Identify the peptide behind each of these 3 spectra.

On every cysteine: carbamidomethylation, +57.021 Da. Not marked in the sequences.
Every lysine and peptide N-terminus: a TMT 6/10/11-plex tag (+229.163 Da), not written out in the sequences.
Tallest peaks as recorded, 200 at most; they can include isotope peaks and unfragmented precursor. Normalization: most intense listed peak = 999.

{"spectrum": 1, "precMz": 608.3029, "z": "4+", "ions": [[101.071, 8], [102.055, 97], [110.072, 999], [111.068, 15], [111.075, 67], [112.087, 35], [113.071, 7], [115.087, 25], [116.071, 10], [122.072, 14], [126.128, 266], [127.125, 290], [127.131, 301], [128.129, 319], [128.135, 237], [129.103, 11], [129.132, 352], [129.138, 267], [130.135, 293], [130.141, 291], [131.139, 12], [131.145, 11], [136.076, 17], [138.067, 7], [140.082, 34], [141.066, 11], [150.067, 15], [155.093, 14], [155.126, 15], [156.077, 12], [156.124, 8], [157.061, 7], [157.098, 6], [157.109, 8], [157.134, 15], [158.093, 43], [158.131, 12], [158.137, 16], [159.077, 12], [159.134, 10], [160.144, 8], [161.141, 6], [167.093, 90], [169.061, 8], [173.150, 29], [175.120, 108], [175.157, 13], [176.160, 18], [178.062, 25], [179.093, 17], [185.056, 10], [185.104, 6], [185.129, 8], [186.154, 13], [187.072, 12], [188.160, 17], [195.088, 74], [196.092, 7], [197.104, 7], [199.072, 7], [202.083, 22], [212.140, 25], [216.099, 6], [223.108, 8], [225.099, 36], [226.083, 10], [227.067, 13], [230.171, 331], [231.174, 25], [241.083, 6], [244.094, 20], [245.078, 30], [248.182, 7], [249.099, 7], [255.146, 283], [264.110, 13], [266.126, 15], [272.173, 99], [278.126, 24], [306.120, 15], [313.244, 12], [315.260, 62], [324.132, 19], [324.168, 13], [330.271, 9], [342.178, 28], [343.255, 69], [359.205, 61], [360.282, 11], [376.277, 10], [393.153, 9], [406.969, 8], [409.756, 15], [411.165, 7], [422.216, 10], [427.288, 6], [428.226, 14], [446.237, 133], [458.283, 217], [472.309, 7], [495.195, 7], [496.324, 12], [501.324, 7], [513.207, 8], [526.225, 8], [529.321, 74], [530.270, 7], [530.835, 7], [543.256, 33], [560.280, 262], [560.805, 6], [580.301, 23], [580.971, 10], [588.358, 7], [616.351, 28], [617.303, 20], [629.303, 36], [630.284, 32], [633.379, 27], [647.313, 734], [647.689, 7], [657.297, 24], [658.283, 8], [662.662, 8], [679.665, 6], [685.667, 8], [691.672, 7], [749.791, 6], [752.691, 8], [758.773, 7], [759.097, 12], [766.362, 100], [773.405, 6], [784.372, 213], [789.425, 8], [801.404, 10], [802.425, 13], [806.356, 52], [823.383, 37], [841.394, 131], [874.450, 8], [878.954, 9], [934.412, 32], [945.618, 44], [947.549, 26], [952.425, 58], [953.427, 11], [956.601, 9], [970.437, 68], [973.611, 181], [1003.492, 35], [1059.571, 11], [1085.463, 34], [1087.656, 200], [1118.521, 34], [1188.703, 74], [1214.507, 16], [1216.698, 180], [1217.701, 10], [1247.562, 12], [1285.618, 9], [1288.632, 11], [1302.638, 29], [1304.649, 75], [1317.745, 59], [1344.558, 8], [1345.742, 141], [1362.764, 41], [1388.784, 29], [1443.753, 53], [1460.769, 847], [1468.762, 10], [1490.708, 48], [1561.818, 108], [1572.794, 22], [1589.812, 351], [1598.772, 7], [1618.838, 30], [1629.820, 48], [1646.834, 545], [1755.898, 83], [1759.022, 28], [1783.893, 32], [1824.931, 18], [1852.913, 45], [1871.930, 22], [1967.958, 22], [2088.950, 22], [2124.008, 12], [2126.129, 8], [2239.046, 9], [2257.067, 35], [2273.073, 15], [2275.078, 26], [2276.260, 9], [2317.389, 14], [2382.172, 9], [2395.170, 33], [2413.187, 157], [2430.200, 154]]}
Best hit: IDASKNEEDEGHSNSSPR [firm]
Backbone bonds with an ion: 17 of 17
Protein's organism: Homo sapiens
Peak annotations: 102.055 is immonium E, 110.072 is immonium H, 111.075 is immonium H isotope, 112.087 is immonium R-NH3, 126.128 is reporter ion, 127.125 is reporter ion, 127.131 is reporter ion, 128.129 is reporter ion, 128.135 is reporter ion, 129.132 is reporter ion, 129.138 is reporter ion, 130.135 is reporter ion, 130.141 is reporter ion, 131.139 is reporter ion, 131.145 is reporter ion, 141.066 is internal AS-H2O, 157.109 is y1-H2O, 158.093 is y1-NH3, 159.077 is internal AS, 167.093 is internal GH-CO, 175.120 is y1, 187.072 is internal DA, 195.088 is internal GH, 196.092 is internal GH isotope, 197.104 is internal HS-CO, 202.083 is internal SN, 216.099 is internal NE-CO, 225.099 is internal HS, 226.083 is internal NE-H2O, 227.067 is internal ED-H2O, 230.171 is tag ion, 231.174 is tag ion isotope, 244.094 is internal NE, 245.078 is internal ED, 255.146 is y2-NH3, 272.173 is y2, 306.120 is internal EGH-H2O, 315.260 is a1, 324.132 is internal EGH, 342.178 is y3-NH3, 343.255 is b1, 359.205 is y3, 411.165 is internal EGHS, 428.226 is y4-H2O, 446.237 is y4, 458.283 is b2, 472.309 is internal KN, 501.324 is a3, 529.321 is b3, 543.256 is y5-NH3, 560.280 is y5, 588.358 is a4, 616.351 is b4, 629.303 is y6-H2O, 630.284 is y6-NH3, 647.313 is y6, 766.362 is y7-H2O, 784.372 is y7, 823.383 is y8-H2O, 841.394 is y8, 945.618 is a5, 952.425 is y9-H2O, 953.427 is y9-H2O isotope, 970.437 is y9, 973.611 is b5, 1085.463 is y10, 1087.656 is b6, 1188.703 is a7, 1214.507 is y11, 1216.698 is b7, 1217.701 is b7 isotope, 1317.745 is a8, 1345.742 is b8, 1443.753 is b9-NH3, 1460.769 is b9, 1561.818 is a10, 1572.794 is b10-NH3, 1589.812 is b10, 1618.838 is a11, 1629.820 is b11-NH3, 1646.834 is b11, 1755.898 is a12, 1783.893 is b12, 1852.913 is b13-H2O, 1967.958 is b14-NH3, 2239.046 is b17-NH3, 2430.200 is prec

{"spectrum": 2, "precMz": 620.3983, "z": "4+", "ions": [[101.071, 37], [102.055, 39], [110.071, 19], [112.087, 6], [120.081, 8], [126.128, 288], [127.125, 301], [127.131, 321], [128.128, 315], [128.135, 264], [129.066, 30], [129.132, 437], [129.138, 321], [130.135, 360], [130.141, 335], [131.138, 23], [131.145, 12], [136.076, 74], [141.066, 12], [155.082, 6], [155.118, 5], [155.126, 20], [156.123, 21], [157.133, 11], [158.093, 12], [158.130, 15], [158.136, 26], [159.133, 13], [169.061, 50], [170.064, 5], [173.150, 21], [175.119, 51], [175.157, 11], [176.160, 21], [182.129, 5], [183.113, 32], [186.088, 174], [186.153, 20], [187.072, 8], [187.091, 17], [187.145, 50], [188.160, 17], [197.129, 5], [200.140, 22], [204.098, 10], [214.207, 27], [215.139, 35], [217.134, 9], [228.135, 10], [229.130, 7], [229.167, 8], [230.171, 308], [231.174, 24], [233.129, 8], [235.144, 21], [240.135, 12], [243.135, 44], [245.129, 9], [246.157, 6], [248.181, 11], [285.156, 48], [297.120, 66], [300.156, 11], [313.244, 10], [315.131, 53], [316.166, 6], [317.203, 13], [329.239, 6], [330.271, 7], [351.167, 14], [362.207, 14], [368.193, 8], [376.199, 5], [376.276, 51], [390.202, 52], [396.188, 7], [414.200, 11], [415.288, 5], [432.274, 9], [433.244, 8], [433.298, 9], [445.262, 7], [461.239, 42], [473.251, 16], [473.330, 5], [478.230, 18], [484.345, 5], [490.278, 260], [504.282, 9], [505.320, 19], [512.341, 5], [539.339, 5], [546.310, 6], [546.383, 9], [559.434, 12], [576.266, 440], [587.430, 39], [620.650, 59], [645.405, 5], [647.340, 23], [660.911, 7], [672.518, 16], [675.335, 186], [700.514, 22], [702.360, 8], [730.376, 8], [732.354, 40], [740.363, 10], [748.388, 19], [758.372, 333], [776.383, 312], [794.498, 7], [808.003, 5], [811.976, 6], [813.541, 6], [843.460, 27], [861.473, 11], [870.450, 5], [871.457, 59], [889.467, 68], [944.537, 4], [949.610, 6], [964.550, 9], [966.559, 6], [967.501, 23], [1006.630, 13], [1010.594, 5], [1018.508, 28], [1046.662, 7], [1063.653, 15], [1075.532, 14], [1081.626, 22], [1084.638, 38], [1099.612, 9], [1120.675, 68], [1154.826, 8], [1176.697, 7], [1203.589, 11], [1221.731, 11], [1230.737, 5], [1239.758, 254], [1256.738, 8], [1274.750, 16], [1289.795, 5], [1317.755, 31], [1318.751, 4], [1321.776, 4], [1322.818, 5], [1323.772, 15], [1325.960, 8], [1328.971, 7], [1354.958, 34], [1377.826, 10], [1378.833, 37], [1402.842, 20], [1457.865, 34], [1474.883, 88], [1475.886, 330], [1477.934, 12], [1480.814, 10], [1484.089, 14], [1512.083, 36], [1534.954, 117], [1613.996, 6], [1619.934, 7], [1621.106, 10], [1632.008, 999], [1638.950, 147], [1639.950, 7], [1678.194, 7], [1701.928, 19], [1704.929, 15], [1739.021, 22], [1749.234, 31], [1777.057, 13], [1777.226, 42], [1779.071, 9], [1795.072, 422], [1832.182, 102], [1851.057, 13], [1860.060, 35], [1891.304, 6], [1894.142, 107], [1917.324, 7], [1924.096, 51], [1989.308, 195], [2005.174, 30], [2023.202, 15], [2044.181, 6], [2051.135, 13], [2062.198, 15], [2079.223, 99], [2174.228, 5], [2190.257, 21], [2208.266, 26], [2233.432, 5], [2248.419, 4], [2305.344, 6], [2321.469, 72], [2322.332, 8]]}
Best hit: KIPKKPPAPDPFAR [good]
Backbone bonds with an ion: 9 of 13
Protein's organism: Homo sapiens
Peak annotations: 112.087 is immonium R-NH3, 120.081 is immonium F, 126.128 is reporter ion, 127.125 is reporter ion, 127.131 is reporter ion, 128.128 is reporter ion, 128.135 is reporter ion, 129.132 is reporter ion, 129.138 is reporter ion, 130.135 is reporter ion, 130.141 is reporter ion, 131.138 is reporter ion, 131.145 is reporter ion, 158.093 is y1-NH3, 175.119 is y1, 229.130 is y2-NH3, 230.171 is tag ion, 231.174 is tag ion isotope, 246.157 is y2, 376.199 is y3-NH3, 473.251 is y4-NH3, 490.278 is y4, 559.434 is a1, 587.430 is b1, 672.518 is a2, 700.514 is b2, 702.360 is y6, 870.450 is y8, 967.501 is y9, 1154.826 is b4, 1484.089 is a5, 1512.083 is b5, 1749.234 is a8, 1777.226 is b8, 1779.071 is y12, 1989.308 is b10, 2233.432 is b12

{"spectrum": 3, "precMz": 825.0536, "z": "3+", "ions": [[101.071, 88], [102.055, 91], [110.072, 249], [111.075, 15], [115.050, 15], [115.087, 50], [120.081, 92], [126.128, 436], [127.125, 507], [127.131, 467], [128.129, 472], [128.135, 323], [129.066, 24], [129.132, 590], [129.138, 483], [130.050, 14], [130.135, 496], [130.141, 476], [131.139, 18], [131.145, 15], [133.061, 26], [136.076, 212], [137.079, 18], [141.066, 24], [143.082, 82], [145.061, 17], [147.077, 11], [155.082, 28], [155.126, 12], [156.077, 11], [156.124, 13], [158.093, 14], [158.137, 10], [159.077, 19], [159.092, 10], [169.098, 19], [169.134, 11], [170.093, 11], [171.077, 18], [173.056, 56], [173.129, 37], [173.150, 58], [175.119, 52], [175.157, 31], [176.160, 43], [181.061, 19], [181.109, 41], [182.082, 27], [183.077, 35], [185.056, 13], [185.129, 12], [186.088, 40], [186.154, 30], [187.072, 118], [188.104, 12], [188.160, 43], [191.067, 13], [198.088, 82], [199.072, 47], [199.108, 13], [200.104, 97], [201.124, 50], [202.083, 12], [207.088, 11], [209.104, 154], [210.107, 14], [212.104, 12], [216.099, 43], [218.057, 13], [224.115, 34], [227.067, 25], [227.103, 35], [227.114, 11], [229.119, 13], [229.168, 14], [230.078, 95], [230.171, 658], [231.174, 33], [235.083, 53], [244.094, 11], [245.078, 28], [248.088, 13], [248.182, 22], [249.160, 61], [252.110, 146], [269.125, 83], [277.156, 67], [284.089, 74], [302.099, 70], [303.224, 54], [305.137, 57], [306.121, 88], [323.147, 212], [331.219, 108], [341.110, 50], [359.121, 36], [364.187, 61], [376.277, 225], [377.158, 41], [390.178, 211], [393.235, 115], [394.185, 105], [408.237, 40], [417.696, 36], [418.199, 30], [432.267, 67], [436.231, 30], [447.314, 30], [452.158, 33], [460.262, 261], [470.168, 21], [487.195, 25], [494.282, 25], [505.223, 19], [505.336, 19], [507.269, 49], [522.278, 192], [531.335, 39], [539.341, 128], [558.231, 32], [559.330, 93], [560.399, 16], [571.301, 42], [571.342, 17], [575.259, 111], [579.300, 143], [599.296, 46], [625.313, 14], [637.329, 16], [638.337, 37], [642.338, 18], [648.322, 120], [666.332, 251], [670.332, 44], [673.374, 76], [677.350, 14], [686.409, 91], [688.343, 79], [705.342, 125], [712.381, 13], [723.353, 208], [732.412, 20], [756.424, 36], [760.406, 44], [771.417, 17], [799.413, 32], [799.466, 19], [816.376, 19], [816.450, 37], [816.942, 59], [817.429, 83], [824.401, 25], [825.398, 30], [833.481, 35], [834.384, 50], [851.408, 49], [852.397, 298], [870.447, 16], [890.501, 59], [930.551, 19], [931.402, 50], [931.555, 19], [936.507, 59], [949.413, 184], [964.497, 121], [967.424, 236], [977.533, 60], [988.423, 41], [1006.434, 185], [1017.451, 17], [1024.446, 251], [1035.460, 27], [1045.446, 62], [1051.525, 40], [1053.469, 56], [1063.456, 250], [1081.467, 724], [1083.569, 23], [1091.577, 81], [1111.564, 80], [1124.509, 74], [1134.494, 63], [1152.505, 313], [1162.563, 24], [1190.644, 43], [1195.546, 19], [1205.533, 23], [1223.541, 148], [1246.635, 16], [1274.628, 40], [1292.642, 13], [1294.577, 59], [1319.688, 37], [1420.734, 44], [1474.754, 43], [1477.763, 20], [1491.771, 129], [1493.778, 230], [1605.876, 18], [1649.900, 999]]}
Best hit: YEGSGEDGGAAAQSLYIANHAY [firm]
Backbone bonds with an ion: 19 of 21
Protein's organism: Homo sapiens
Peak annotations: 101.071 is immonium Q, 102.055 is immonium E, 110.072 is immonium H, 111.075 is immonium H isotope, 115.050 is internal GG, 115.087 is internal AA-CO, 126.128 is reporter ion, 127.125 is reporter ion, 127.131 is reporter ion, 128.129 is reporter ion, 128.135 is reporter ion, 129.066 is internal GA, 129.132 is reporter ion, 129.138 is reporter ion, 130.135 is reporter ion, 130.141 is reporter ion, 131.139 is reporter ion, 131.145 is reporter ion, 136.076 is immonium Y, 137.079 is immonium Y isotope, 143.082 is internal AA, 145.061 is internal GS, 158.093 is internal AN-CO, 159.077 is internal EG-CO, 173.056 is internal DG, 173.129 is internal SL-CO, 181.109 is internal HA-CO, 182.082 is y1, 185.129 is internal IA, 186.088 is internal AN, 187.072 is internal EG, 188.104 is internal QS-CO, 198.088 is internal QS-H2O, 200.104 is internal AQ, 201.124 is internal SL, 202.083 is internal GSG, 209.104 is internal HA, 210.107 is internal HA isotope, 216.099 is internal QS, 224.115 is internal NH-CO, 227.067 is internal ED-H2O, 230.078 is internal DGG, 230.171 is tag ion, 231.174 is tag ion isotope, 245.078 is internal ED, 249.160 is internal LY-CO, 252.110 is internal NH, 277.156 is internal LY, 284.089 is internal GED-H2O, 302.099 is internal GED, 323.147 is internal ANH, 359.121 is internal GEDG, 364.187 is internal SLY, 390.178 is y3, 393.235 is b1, 394.185 is internal ANHA, 417.696 is y7-NH3²⁺, 418.199 is y7-NH3²⁺ isotope, 436.231 is internal IANH, 487.195 is y4-NH3, 494.282 is a2, 522.278 is b2, 558.231 is y5-NH3, 575.259 is y5, 579.300 is b3, 638.337 is a4, 648.322 is b4-H2O, 666.332 is b4, 688.343 is y6, 705.342 is b5-H2O, 723.353 is b5, 824.401 is a6, 834.384 is b6-H2O, 851.408 is y7, 852.397 is b6, 949.413 is b7-H2O, 964.497 is y8, 967.424 is b7, 1006.434 is b8-H2O, 1024.446 is b8, 1051.525 is y9, 1053.469 is a9, 1063.456 is b9-H2O, 1081.467 is b9, 1124.509 is a10, 1134.494 is b10-H2O, 1152.505 is b10, 1162.563 is y10-NH3, 1195.546 is a11, 1205.533 is b11-H2O, 1223.541 is b11, 1294.577 is b12

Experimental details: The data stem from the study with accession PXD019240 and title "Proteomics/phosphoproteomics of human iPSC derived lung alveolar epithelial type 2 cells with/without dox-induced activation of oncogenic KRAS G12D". The sample was prepared from Homo sapiens. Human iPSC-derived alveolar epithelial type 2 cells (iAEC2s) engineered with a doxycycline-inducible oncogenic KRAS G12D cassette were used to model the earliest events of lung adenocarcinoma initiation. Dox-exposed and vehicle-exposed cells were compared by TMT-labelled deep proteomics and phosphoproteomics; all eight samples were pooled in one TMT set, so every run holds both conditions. Cleavage enzyme: trypsin. Instrument of acquisition: Q Exactive HF-X. Multiply charged fragments may be listed at their singly charged m/z, since the data were charge-deconvoluted.